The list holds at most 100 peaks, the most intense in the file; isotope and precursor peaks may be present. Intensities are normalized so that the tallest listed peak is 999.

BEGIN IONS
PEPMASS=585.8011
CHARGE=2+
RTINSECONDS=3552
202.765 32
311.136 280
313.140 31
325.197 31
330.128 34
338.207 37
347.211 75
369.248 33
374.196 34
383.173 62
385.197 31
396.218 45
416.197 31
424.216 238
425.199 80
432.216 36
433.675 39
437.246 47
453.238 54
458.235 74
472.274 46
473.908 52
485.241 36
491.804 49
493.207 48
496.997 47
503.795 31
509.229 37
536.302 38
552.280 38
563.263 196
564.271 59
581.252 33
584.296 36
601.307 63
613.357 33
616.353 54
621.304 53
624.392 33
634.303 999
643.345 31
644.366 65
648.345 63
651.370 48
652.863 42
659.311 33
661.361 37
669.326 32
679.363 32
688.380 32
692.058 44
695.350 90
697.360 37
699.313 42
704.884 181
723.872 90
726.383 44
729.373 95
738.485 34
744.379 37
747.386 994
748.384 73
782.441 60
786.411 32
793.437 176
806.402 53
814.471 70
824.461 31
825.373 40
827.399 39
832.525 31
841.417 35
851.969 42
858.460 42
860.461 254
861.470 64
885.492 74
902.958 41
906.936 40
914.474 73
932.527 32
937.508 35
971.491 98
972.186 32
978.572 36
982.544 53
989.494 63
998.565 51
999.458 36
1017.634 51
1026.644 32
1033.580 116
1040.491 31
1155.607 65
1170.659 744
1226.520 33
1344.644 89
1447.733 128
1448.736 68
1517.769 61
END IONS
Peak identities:
ion	m/z
y5+	563.26
y6+	634.30
y7+	747.39
y7++	374.20
y8+	860.46
b3+	311.14
b4+	424.22
y7-H2O+	729.37
y9-NH3+	971.49
b8-H2O+	806.40
internal EAE	330.13
y5+ iso1	564.27
y7+ iso1	748.38
y8+ iso1	861.47
Top candidate: (-17.03)-QAQILASEAEK (confidence 0.90)
Modifications: cyclisation to pyroglutamate on the N-terminus | Elemental formula: C50H83N13O19 | Calculated mass: 1169.5928 Da | Error: -4.4 ppm | Intensity explained: 41% | Cleavages seen: 4 of 10 | Protein match: Stomatin-like protein 2, mitochondrial (STOML2, Q9UJZ1) | Stretches of unproven order: Q1-Q3, S7-K11

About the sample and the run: Species: Homo sapiens. Conditions of this sample: material: esophageal biopsy. Peptides were generated by digestion with trypsin. The instrument in this experiment was timsTOF Pro 2.